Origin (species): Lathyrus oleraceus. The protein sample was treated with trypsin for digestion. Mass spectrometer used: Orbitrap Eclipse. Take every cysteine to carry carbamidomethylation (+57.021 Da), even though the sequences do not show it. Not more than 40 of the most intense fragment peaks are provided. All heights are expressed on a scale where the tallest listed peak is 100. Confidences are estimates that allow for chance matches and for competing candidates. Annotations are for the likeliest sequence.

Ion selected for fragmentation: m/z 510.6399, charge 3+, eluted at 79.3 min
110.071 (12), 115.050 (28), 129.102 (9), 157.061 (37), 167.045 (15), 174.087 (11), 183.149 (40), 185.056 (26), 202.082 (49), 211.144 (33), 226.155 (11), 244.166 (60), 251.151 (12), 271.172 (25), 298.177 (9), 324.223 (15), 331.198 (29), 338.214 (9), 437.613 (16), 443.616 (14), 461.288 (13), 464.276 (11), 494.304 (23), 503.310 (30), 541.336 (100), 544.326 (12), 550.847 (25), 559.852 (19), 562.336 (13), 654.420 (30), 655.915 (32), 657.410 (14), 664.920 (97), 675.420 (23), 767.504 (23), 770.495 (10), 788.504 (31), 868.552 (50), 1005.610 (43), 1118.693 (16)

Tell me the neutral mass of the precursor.
Neutral mass: 1528.898 Da; formula: (m/z − 1.00728) × 3.

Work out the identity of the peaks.
- 110.071: immonium H
- 129.102: y1-H2O+
- 174.087: a2+
- 183.149: internal-PI-CO
- 185.056: b2-NH3+
- 202.082: b2+
- 211.144: internal-PI
- 226.155: y2-H2O+
- 244.166: y2+
- 251.151: internal-IH
- 271.172: y5++
- 298.177: internal-PLS
- 331.198: y3+
- 443.616: y12+++
- 461.288: internal-PIIH
- 494.304: y9-H2O++
- 503.310: y9++
- 541.336: y5+
- 550.847: y10-H2O++
- 559.852: y10++
- 562.336: internal-PIIHT
- 654.420: y6+
- 655.915: y12-H2O++
- 664.920: y12++
- 675.420: internal-PIIHTL
- 767.504: y7+
- 868.552: y8+
- 1005.610: y9+
- 1118.693: y10+

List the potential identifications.
SNPIIHTLLPLSPK
Posterior probability: 99%